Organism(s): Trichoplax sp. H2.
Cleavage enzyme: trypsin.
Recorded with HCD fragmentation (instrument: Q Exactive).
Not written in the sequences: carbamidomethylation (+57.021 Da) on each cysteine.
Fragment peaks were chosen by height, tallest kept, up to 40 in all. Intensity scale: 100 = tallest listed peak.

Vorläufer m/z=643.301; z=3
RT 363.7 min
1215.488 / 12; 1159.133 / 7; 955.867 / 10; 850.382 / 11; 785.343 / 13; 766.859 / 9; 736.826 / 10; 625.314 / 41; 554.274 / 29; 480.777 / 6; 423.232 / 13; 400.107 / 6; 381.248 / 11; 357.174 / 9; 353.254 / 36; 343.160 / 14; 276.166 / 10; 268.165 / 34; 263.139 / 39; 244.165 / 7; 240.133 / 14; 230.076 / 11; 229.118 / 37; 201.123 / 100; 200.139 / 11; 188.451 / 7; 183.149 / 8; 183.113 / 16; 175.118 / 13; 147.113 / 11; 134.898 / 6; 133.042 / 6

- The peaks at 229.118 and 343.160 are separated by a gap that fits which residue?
  Delta = 114.042; match: asparagine (N) (residue mass 114.043).

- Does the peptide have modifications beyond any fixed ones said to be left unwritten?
  No.

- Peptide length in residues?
  Length: 16 residues.

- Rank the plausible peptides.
  IDNIEKAEETCAMFTR
P(correct): 99%

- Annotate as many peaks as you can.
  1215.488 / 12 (?); 1159.133 / 7 (?); 955.867 / 10 (?); 850.382 / 11 (y14(2+)); 785.343 / 13 (y6); 766.859 / 9 (?); 736.826 / 10 (y12(2+)); 625.314 / 41 (y5); 554.274 / 29 (y4); 480.777 / 6 (?); 423.232 / 13 (y3); 400.107 / 6 (?); 381.248 / 11 (?); 357.174 / 9 (NIE internal); 353.254 / 36 (?); 343.160 / 14 (b3); 276.166 / 10 (y2); 268.165 / 34 (?); 263.139 / 39 (?); 244.165 / 7 (?); 240.133 / 14 (?); 230.076 / 11 (DN internal); 229.118 / 37 (b2); 201.123 / 100 (a2); 200.139 / 11 (KA internal); 188.451 / 7 (?); 183.149 / 8 (?); 183.113 / 16 (?); 175.118 / 13 (y1); 147.113 / 11 (?); 134.898 / 6 (?); 133.042 / 6 (C(cam) immonium)

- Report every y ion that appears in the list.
  y1, y2, y3, y4, y5, y6, y12 and y14.